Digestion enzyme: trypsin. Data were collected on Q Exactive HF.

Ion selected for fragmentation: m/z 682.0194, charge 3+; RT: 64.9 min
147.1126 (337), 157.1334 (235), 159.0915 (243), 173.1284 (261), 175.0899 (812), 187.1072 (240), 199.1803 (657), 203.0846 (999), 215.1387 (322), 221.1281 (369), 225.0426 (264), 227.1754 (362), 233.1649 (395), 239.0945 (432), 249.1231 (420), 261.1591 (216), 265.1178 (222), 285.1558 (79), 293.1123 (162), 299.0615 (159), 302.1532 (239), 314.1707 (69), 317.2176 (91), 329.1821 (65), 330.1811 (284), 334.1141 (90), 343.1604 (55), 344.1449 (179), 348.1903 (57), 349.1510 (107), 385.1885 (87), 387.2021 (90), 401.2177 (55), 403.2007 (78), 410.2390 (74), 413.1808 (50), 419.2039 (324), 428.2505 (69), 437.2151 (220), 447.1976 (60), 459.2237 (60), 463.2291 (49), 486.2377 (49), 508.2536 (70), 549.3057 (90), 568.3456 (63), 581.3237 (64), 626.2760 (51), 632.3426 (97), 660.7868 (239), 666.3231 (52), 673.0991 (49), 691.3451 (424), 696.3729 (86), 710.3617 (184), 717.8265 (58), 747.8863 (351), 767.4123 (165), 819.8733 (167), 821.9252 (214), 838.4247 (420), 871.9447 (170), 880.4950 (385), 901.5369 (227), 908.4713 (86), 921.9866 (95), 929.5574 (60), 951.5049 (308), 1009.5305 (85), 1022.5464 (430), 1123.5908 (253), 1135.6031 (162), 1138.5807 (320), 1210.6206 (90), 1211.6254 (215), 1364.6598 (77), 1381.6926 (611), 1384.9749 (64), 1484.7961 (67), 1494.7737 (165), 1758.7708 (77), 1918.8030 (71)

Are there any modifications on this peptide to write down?
No, none to report.

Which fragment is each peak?
y4: 581.3237
y5: 710.3617
y6: 838.4247
y7: 951.5049
y8: 1022.5464
y9: 1123.5908
y10: 1210.6206
y12: 1381.6926
y12²⁺: 691.3451
y13: 1494.7737
y13²⁺: 747.8863
y15²⁺: 871.9447
b2: 203.0846
b3: 302.1532
b4: 403.2007
y12-NH3: 1364.6598
b4-H2O: 385.1885
a2: 175.0899
int(IGN): 285.1558
int(VTF-H2O): 330.1811
int(VTF): 348.1903

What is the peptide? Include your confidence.
MAVTFIGNSTAIQEMFKR
Match confidence: 99%

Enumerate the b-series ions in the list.
b2, b3 and b4.

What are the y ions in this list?
y4, y5, y6, y7, y8, y9, y10, y12, y13 and y15.

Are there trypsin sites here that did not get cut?
The missed-cleavage count is 1, with no cut after K17.

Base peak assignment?
Peak at m/z 203.0846, assigned b2: the first 2 residues (MA), charge 1+.